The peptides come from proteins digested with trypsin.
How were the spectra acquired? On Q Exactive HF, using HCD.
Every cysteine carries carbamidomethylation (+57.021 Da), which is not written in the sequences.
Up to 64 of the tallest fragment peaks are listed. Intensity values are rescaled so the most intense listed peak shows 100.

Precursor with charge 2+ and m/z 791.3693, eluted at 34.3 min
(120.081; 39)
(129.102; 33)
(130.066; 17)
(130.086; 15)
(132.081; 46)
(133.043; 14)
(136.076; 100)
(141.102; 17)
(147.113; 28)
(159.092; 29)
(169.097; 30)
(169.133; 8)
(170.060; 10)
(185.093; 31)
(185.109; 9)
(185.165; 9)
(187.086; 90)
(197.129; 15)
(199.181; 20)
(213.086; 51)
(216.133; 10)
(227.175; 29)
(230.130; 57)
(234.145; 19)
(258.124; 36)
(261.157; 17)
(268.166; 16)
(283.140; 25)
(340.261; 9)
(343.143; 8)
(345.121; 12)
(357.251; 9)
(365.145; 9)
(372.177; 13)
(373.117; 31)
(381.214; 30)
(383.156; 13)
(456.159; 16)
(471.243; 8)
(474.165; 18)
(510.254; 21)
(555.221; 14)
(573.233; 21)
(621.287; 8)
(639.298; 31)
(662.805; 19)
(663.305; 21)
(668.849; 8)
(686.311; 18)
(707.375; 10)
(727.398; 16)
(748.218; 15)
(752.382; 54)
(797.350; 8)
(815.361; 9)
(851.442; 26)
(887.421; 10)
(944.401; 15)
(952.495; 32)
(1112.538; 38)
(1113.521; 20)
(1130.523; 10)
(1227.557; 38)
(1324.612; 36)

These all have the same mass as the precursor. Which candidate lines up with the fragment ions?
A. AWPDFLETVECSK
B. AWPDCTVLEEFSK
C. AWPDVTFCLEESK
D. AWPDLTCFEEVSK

Selected: B, AWPDCTVLEEFSK.

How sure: very strong
Matched peaks:
  230.130 a2
  752.382 y6
  120.081 imm F
  1112.538 y9
  1227.557 y10
  258.124 b2
  1324.612 y11
  129.102 y1-18
  952.495 y8
  373.117 internal PDC
  639.298 y5
  381.214 y3
  159.092 imm W
  147.113 y1
  851.442 y7
  663.305 y11^2+ M+1
  573.233 internal PDCTV
  510.254 y4
  662.805 y11^2+
  234.145 y2
  474.165 internal PDCT
  130.086 y1-17
  133.043 imm C(cam)
  372.177 internal LEE
  216.133 y2-18
  621.287 y5-18
  471.243 internal VLEE